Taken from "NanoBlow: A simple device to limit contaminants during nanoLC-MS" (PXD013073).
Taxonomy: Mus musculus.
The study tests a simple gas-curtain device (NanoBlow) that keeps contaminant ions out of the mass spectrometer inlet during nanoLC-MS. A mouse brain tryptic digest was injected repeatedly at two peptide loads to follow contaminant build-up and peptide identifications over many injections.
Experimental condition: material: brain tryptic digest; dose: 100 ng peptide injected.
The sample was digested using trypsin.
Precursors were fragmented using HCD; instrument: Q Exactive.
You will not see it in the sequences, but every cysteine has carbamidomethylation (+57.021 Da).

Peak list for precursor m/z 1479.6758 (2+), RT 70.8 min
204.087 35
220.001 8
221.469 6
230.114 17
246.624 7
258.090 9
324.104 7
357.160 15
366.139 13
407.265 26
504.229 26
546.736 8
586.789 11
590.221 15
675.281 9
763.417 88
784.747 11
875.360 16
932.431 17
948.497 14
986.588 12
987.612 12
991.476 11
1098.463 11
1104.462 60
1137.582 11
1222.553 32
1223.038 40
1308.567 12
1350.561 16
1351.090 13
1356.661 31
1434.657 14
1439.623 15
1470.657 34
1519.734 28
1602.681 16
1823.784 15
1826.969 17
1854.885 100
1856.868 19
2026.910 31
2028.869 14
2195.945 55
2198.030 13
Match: TQLGDCSGIGDPTHYGYSTGQPCVFIK
Match confidence: 0.90
Formula: C128H192N34O43S2
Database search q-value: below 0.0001
Protein match: Sodium/potassium-transporting ATPase subunit beta-2 (Atp1b2, P14231)
Protein's organism: Mus musculus
Precursor neutral mass: 2957.337 Da
Stretches of unproven order: T1-Q2, G4-D5, S7-I9, G10-D11, P12-H14, G16-T19, G20-Q21, P22-V24, F25-K27
Annotated peaks: 407.265 -> y3, 763.417 -> y6, 948.497 -> y8, 1356.661 -> y12, 1519.734 -> y13, 1854.885 -> y16, 2026.910 -> y18, 1222.553 -> y22^2+, 1308.567 -> y24^2+, 230.114 -> b2, 675.281 -> b6, 1104.462 -> b11, 1439.623 -> b14, 1602.681 -> b15, 2195.945 -> b21, 1098.463 -> b21^2+, 1470.657 -> precursor-H2O^2+, 258.090 -> int(PC), 357.160 -> int(PCV), 504.229 -> int(PCVF)